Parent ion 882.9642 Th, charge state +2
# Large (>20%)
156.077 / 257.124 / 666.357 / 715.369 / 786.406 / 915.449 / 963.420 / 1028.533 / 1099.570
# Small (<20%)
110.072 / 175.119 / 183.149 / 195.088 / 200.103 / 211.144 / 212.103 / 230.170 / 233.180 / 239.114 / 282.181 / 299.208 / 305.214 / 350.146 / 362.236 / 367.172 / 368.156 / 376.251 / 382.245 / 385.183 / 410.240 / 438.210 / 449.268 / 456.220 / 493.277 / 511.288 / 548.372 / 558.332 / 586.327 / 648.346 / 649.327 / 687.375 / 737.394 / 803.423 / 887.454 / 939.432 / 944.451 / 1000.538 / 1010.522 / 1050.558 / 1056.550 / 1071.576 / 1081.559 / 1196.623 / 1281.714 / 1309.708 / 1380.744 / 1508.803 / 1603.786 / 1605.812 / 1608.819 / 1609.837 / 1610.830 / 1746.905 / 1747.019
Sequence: (+304.21)-GSHEAELAPLAQTH
Posterior probability: 99%
Other contenders: none in contention
Modified residues: a TMTpro tag on the N-terminus | Elemental formula: C70[13C]7H122N20[15N]2O25 | Precursor mass error: +0.6 ppm | Share of listed intensity explained: 87% | Backbone bonds with an ion: 13 of 13 | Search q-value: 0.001 | Protein match: Myoglobin (MB, A0A9F2N9H4) | Protein's organism: Python bivittatus | Neutral mass: 1763.914 Da | Cleavage: one end was not made by the enzyme | Residues whose order the peaks leave open: none
Fragment assignments:
- y1, 156.077
- y2, 257.124
- y3, 385.183
- y4, 456.220
- y6, 666.357
- y7, 737.394
- y10, 1050.558
- b1, 362.236
- b2, 449.268
- b3, 586.327
- b4, 715.369
- b5, 786.406
- b6, 915.449
- b7, 1028.533
- b8, 1099.570
- b9, 1196.623
- b10, 1309.708
- b11, 1380.744
- b12, 1508.803
- b13, 1609.837
- y2-H2O, 239.114
- y3-H2O, 367.172
- y3-NH3, 368.156
- y4-H2O, 438.210
- y6-H2O, 648.346
- y6-NH3, 649.327
- b7-H2O, 1010.522
- b8-H2O, 1081.559
- a3, 558.332
- a4, 687.375
- a6, 887.454
- a7, 1000.538
- a8, 1071.576
- a10, 1281.714
- int(PL-CO), 183.149
- int(AQ), 200.103
- int(PL), 211.144
- int(LAP), 282.181
- int(PLAQ), 410.240
- int(PLAQT), 511.288
- imm. H, 110.072
- intact tag, 305.214
- b13+i, 1610.830

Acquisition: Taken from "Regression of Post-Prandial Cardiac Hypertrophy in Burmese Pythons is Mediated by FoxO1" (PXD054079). Derived from Python bivittatus. Conditions of this sample: material: heart ventricle tissue; mixed: pooled feeding timepoints (TMT multiplex). Peptides were produced with trypsin as the protease. For these measurements the instrument was Q Exactive HF-X. Processing: isotope clusters collapsed and converted to charge 1; other peaks left as measured.